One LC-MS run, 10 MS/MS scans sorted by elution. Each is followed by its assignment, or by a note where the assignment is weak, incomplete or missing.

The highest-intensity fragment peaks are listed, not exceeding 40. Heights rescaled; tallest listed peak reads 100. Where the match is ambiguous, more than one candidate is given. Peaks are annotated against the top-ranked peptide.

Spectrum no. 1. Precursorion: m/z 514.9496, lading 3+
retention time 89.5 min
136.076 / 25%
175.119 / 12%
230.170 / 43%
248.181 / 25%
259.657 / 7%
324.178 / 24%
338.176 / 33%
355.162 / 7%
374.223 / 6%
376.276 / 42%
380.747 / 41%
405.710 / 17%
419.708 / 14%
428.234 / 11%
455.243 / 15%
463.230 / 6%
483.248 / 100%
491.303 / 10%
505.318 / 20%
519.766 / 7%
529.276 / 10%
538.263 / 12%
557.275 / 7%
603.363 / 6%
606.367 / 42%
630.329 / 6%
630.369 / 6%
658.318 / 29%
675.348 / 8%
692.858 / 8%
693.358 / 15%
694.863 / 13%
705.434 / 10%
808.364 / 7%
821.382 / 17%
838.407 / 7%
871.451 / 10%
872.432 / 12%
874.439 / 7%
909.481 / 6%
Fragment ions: 230.170 is intact tag, 606.367 is y3, 376.276 is y1, 338.176 is b3(2+), 658.318 is b3-NH3, 136.076 is imm(Y), 505.318 is y2, 821.382 is b4-NH3, 419.708 is b4(2+), 705.434 is y4, 529.276 is b2-NH3, 675.348 is b3, 838.407 is b4, 519.766 is b6(2+)
Shortlist:
  (tmt)-RC(cam)Q(deam)YVTEK(tmt)	secure, 99%
Mods: a TMT 6/10/11-plex tag on the N-terminus, carbamidomethylation on C2, deamidation on Q3 and a TMT 6/10/11-plex tag on K8; Bond coverage: 5 of 7; Neutral mass: 1541.827 Da

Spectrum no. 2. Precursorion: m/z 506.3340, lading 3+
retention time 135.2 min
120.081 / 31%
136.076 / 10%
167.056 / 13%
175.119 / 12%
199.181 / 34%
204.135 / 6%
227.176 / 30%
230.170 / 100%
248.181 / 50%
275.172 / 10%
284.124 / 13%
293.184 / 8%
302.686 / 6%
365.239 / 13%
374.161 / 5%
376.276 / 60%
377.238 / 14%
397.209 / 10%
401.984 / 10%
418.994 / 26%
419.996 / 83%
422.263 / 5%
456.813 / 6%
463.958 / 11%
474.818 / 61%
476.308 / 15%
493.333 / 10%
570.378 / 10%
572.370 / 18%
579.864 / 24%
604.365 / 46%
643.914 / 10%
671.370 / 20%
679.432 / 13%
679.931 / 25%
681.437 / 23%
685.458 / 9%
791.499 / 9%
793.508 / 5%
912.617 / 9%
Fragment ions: 230.170 is intact tag, 376.276 is y1, 604.365 is b3, 120.081 is imm(F), 572.370 is y3-NH3, 476.308 is b2, 377.238 is b1, 570.378 is y8(2+), 685.458 is y4-NH3, 912.617 is y6, 456.813 is y6(2+)
Shortlist:
  (tmt)-FVQPLLGRK(tmt) via the M+1 peak	probable, 95%
Mods: a TMT 6/10/11-plex tag on the N-terminus and a TMT 6/10/11-plex tag on K9; Bond coverage: 4 of 8; Neutral mass: 1515.980 Da (M+1 peak)

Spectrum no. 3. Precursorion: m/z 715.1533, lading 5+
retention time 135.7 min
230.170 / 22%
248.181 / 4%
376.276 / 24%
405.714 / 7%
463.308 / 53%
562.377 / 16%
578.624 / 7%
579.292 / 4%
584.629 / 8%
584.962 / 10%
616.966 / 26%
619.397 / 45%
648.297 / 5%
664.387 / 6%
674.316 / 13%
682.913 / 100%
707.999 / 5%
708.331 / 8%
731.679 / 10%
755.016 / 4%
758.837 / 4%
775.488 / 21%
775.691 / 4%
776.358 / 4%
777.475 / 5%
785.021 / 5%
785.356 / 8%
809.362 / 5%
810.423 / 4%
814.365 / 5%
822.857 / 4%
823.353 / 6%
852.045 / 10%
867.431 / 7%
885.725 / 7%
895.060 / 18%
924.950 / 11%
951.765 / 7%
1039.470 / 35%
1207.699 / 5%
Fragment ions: 463.308 is y2, 619.397 is y4, 1039.470 is b7, 616.966 is b14(3+), 376.276 is y1, 230.170 is intact tag, 775.488 is y6, 895.060 is b22(3+), 562.377 is y3, 674.316 is b16(3+), 924.950 is b14(2+), 852.045 is b21(3+), 731.679 is b18(3+), 708.331 is b17(3+)+i, 785.356 is b19(3+)+i, 951.765 is b24(3+), 867.431 is b13(2+), 578.624 is b13(3+), 707.999 is b17(3+), 785.021 is b19(3+), 648.297 is b4
Shortlist:
  (tmt)-SGNC(cam)YLDIRPRGDN(deam)GDTAC(cam)SNEIGVGVSK(tmt) via the M+1 peak	probable, 85%
  something else	outside chance, 15%
Mods: a TMT 6/10/11-plex tag on the N-terminus, carbamidomethylation on C4, deamidation on N14, carbamidomethylation on C19 and a TMT 6/10/11-plex tag on K29; Bond coverage: 16 of 28; Neutral mass: 3570.730 Da (M+1 peak)

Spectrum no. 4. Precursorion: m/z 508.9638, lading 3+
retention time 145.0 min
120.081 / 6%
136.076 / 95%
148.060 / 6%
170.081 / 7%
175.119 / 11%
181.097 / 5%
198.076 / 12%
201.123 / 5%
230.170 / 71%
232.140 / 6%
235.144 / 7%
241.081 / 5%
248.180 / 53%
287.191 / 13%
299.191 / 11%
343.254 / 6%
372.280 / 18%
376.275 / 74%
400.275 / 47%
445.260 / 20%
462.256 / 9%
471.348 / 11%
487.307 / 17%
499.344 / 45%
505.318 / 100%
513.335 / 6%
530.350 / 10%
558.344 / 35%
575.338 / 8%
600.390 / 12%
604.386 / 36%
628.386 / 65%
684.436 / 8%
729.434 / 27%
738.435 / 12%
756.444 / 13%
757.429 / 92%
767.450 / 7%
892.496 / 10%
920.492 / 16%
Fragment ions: 505.318 is y2, 136.076 is imm(Y), 757.429 is b5, 376.275 is y1, 230.170 is intact tag, 628.386 is b4, 400.275 is b2, 499.344 is b3, 604.386 is y3, 729.434 is a5, 372.280 is a2, 487.307 is y2-H2O, 920.492 is b6, 287.191 is b1, 600.390 is a4, 471.348 is a3, 892.496 is a6, 767.450 is y4
Shortlist:
  (tmt)-GLVEEYVEK(tmt) via the M+1 peak	secure, 99%
Mods: a TMT 6/10/11-plex tag on the N-terminus and a TMT 6/10/11-plex tag on K9; Bond coverage: 8 of 8; Neutral mass: 1523.870 Da (M+1 peak)

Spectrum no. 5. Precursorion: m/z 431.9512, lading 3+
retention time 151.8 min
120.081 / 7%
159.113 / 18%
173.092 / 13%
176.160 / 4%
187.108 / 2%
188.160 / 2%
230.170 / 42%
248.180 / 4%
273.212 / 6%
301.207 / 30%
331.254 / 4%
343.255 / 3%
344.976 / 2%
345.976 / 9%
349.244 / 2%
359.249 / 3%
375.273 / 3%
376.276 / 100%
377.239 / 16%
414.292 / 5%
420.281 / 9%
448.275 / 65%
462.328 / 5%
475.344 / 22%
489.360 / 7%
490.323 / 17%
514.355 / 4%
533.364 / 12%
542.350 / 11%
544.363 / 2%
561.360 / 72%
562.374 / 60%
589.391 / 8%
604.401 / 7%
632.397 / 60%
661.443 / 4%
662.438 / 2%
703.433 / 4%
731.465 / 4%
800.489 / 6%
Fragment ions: 376.276 is y1, 561.360 is b3, 448.275 is b2, 562.374 is y3, 632.397 is b4, 230.170 is intact tag, 301.207 is b1, 475.344 is y2, 159.113 is internal VS-CO, 533.364 is a3, 420.281 is a2, 120.081 is imm(F), 604.401 is a4, 273.212 is a1, 800.489 is b6-H2O, 731.465 is b5, 661.443 is y4, 359.249 is y1-NH3, 187.108 is internal VS, 544.363 is y3-H2O
Shortlist:
  (tmt)-AFLAVSVK(tmt) via the M+1 peak	secure, 99%
Mods: a TMT 6/10/11-plex tag on the N-terminus and a TMT 6/10/11-plex tag on K8; Bond coverage: 7 of 7; Neutral mass: 1292.832 Da (M+1 peak)

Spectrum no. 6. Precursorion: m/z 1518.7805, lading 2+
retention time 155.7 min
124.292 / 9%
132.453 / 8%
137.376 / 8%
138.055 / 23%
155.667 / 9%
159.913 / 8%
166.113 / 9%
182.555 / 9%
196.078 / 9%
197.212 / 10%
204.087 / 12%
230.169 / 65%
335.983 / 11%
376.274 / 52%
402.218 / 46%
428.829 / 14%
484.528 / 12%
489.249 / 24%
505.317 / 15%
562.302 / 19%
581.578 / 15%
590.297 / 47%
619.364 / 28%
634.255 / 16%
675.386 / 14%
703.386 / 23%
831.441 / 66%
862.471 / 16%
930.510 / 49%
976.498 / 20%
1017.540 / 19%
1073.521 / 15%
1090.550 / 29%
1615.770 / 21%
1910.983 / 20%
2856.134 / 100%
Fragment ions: 831.441 is b6, 230.169 is intact tag, 376.274 is y1, 930.510 is b7, 590.297 is b4, 402.218 is b2, 1090.550 is y8, 619.364 is y3, 489.249 is b3, 703.386 is b5, 976.498 is y7, 562.302 is a4, 1017.540 is b8, 862.471 is y5, 505.317 is y2, 1073.521 is y8-NH3, 675.386 is a5
Shortlist:
  (tmt)-GDSTLQVSSGLNENLTVNGGGWNEK(tmt) via the M+2 peak	secure, 98%
Mods: a TMT 6/10/11-plex tag on the N-terminus and a TMT 6/10/11-plex tag on K25; Bond coverage: 13 of 24; Neutral mass: 3035.546 Da (M+2 peak)

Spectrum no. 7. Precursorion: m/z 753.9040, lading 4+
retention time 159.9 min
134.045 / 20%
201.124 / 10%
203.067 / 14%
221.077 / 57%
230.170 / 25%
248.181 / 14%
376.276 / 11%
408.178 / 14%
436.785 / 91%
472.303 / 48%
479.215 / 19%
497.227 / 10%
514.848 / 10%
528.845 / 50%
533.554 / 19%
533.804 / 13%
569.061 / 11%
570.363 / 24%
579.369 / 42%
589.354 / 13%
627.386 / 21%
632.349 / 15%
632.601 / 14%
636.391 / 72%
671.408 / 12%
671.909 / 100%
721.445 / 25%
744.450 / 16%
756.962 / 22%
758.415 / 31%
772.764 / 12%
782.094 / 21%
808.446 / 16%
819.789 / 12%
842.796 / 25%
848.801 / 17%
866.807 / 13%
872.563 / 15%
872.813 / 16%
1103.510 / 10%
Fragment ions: 671.909 is b9(2+), 436.785 is b4(2+), 636.391 is b8(2+), 221.077 is y2, 528.845 is b6(2+), 472.303 is b5(2+), 579.369 is b7(2+), 230.170 is intact tag, 721.445 is b10(2+), 570.363 is b7-H2O(2+), 756.962 is b11(2+), 627.386 is b8-H2O(2+), 134.045 is y1, 872.563 is b4, 203.067 is y2-H2O, 201.124 is internal LS
Shortlist:
  (tmt)-K(tmt)VADALTNAVAHVDDM(ox)PNALSALSD	favoured, 80%
  (tmt)-K(tmt)VADALTNAVAHVDDMP(ox)NALSALSD	outside chance, 10%
Too few site-determining ions to place the modification firmly.
Neutral mass: 3011.587 Da

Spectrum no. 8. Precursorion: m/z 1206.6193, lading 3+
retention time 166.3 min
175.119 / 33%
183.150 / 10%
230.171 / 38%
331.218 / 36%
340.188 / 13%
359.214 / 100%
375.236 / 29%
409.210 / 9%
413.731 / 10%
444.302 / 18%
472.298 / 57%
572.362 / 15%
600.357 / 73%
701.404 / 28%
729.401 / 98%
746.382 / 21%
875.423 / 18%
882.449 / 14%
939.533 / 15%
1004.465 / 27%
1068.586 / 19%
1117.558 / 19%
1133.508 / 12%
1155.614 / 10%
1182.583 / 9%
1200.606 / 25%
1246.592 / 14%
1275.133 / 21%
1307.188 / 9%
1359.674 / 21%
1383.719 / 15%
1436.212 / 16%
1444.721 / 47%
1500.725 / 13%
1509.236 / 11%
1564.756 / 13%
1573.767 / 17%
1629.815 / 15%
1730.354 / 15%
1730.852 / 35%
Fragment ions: 359.214 is b1, 729.401 is b4, 600.357 is b3, 472.298 is b2, 1444.721 is y24(2+), 230.171 is intact tag, 331.218 is a1, 175.119 is y1, 375.236 is y3, 701.404 is a4, 1004.465 is y8, 1200.606 is p-NH3(3+), 1359.674 is y11, 746.382 is y6, 1275.133 is y21(2+), 1117.558 is y18(2+), 1068.586 is b7, 875.423 is y7, 444.302 is a2, 1383.719 is b10, 939.533 is b6, 572.362 is a3, 1629.815 is y27(2+), 1246.592 is y10, 882.449 is y14(2+), 1564.756 is y26-NH3(2+), 1500.725 is y25-NH3(2+), 340.188 is internal EPL, 1133.508 is y9, 1509.236 is y25(2+), 1155.614 is b8, 1307.188 is b20(2+)
Shortlist:
  (tmt)-EIQEPLESVEVNQETFRLLEEENQESLR via the M+1 peak	probable, 90%
Mods: a TMT 6/10/11-plex tag on the N-terminus; Bond coverage: 17 of 27; Neutral mass: 3616.836 Da (M+1 peak)

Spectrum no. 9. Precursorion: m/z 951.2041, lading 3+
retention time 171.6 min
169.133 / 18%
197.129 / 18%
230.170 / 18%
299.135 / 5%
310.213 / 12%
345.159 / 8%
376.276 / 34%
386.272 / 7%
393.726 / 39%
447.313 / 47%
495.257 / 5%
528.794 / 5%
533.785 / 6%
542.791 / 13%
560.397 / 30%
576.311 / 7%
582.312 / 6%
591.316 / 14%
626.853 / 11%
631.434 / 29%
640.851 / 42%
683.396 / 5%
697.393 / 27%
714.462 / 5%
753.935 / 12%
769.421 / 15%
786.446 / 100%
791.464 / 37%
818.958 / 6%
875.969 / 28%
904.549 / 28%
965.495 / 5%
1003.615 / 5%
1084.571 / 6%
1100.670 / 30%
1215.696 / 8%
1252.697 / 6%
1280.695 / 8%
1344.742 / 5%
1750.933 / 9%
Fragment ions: 786.446 is b4, 447.313 is y2, 640.851 is b9(2+), 393.726 is b4(2+), 791.464 is y5, 376.276 is y1, 1100.670 is y8, 560.397 is y3, 631.434 is y4, 904.549 is y6, 875.969 is b13(2+), 697.393 is b10(2+), 230.170 is intact tag, 169.133 is internal PV-CO, 197.129 is internal PV, 769.421 is b4-NH3, 591.316 is b8(2+), 542.791 is b7(2+), 753.935 is b11(2+), 310.213 is internal PVL, 1750.933 is b13, 345.159 is internal LC(cam)A, 1215.696 is y9, 1280.695 is b9, 386.272 is b1, 582.312 is b8-H2O(2+), 533.785 is b7-H2O(2+), 1252.697 is a9, 1084.571 is b7, 1344.742 is y10, 495.257 is internal PNSPV, 299.135 is internal PNS, 1003.615 is y7
Shortlist:
  (tmt)-RWVDPNSPVLLEDPVLC(cam)ALAK(tmt) via the M+1 peak	secure, 99%
Mods: a TMT 6/10/11-plex tag on the N-terminus, carbamidomethylation on C17 and a TMT 6/10/11-plex tag on K21; Bond coverage: 16 of 20; Neutral mass: 2850.590 Da (M+1 peak)

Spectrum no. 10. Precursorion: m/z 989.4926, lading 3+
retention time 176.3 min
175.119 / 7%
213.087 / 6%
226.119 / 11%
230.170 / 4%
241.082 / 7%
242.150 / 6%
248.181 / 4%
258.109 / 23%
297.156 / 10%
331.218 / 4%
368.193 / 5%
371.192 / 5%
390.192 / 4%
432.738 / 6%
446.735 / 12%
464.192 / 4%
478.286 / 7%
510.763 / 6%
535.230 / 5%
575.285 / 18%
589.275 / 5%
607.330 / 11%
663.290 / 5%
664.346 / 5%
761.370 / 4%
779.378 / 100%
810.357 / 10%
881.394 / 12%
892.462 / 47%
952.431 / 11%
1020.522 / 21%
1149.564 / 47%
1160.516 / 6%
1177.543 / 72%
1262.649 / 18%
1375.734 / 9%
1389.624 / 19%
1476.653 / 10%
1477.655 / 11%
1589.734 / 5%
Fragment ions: 779.378 is b5, 1177.543 is y10, 892.462 is b6, 1149.564 is b8, 258.109 is internal QE, 1020.522 is b7, 1389.624 is y12, 1262.649 is b9, 881.394 is y7, 607.330 is b3, 1477.655 is y13+i, 226.119 is internal PQ, 952.431 is y8, 297.156 is internal PQA, 810.357 is y6, 1476.653 is y13, 1375.734 is b10, 175.119 is y1, 478.286 is b2, 213.087 is internal PD, 242.150 is internal IQ, 1160.516 is y10-NH3, 1589.734 is y14, 535.230 is y4, 371.192 is internal IQE, 589.275 is y10(2+), 664.346 is b4, 663.290 is y5, 368.193 is internal PQAA, 761.370 is b5-H2O, 230.170 is intact tag, 464.192 is y3, 331.218 is b1
Shortlist:
  (tmt)-TFEGDIQELLISPDPQAAFQAC(cam)ER via the M+2 peak	secure, 99%
Mods: a TMT 6/10/11-plex tag on the N-terminus and carbamidomethylation on C22; Bond coverage: 20 of 23; Neutral mass: 2965.456 Da (M+2 peak)

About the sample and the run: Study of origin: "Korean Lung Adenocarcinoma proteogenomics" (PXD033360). Sample from Homo sapiens. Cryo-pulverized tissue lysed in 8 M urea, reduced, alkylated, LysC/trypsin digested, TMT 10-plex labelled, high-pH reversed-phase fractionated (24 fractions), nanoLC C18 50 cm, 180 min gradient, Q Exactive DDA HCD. Sample conditions: material: lung tissue; clinical group: never-smoker lung adenocarcinoma without EGFR or ALK alteration; extract: tryptic peptides, high-pH reversed-phase fraction, global proteome; fraction: 8. enzyme=trypsin. The instrument in this experiment was Q Exactive; ions were fragmented by HCD.